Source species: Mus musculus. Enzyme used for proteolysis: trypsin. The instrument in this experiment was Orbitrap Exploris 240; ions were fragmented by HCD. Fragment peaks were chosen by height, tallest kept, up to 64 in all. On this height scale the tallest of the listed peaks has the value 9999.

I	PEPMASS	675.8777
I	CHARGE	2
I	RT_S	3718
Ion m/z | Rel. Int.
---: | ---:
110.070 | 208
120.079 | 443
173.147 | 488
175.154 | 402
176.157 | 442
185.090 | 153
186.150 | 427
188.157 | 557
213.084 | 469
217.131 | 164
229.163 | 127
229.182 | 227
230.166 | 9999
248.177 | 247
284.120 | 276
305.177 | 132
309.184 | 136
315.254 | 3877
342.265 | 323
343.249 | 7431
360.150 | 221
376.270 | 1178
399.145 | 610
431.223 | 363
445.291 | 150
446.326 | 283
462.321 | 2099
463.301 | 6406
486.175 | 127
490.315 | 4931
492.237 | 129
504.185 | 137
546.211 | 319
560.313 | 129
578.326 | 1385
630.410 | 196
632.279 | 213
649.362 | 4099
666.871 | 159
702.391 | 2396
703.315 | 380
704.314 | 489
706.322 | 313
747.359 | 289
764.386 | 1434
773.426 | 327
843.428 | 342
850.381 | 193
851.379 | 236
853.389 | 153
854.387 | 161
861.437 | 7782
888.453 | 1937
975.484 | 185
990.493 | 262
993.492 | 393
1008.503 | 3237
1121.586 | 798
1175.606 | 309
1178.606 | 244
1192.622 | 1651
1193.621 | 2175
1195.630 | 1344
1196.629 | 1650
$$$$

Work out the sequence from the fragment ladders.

The neutral mass is 1349.741 Da for the 2+ precursor at m/z 675.8777.

We read the y series from the C-terminus, starting from water plus a proton (19.018):
y1 376.270: +357.252 = K(+229.16)
y2 463.301: +87.031 = S
y3 578.326: +115.025 = D
y4 649.362: +71.036 = A
y5 764.386: +115.024 = possibly D
y6 861.437: +97.051 = P
y7 1008.503: +147.066 = F
Delta mass, final y ion to intact peptide (MH+): 342.25 = L/I with the terminal +229.16

b-ion series, N-terminus onward, starting at 1.007 (a proton):
b1 343.249: +342.242 = L/I with the terminal +229.16
b2 490.315: +147.066 = F
b4 702.391: +212.076 = a gap that may be D + P (this step gives no order)
b5 773.426: +71.035 = A
b6 888.453: +115.027 = D
b7 975.484: +87.031 = S
Last b ion to MH+ minus water: 357.25 = K(+229.16)

These steps get as far as (+229.16)-LFP[115.024]ADSK(+229.16), leaving the gaps open. I and L are not distinguished.

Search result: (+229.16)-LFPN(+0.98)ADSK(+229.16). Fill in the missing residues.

N(+0.98) accounts for the 115.024 gap (calc. 115.027).
Whole peptide: calculated 1349.760 Da, measured 1349.741.

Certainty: near certain, 99%
Fragment assignments:
* 230.17 = intact tag
* 861.44 = y6
* 343.25 = b1
* 463.30 = y2
* 490.32 = b2
* 649.36 = y4
* 315.25 = a1
* 1008.50 = y7
* 702.39 = b4
* 462.32 = a2
* 888.45 = b6
* 764.39 = y5
* 578.33 = y3
* 376.27 = y1
* 399.15 = int(PN(+0.98)AD)
* 213.08 = int(PN(+0.98))
* 120.08 = immonium F
* 431.22 = y6^2+
* 843.43 = y6-18
* 773.43 = b5
* 747.36 = y5-17
* 284.12 = int(PN(+0.98)A)
* 990.49 = y7-18
* 360.15 = int(FPN(+0.98))
* 975.48 = b7
* 666.87 = prec-18^2+
* 185.09 = int(PN(+0.98)-28)
* 445.29 = y2-18
* 560.31 = y3-18
* 486.18 = int(PN(+0.98)ADS)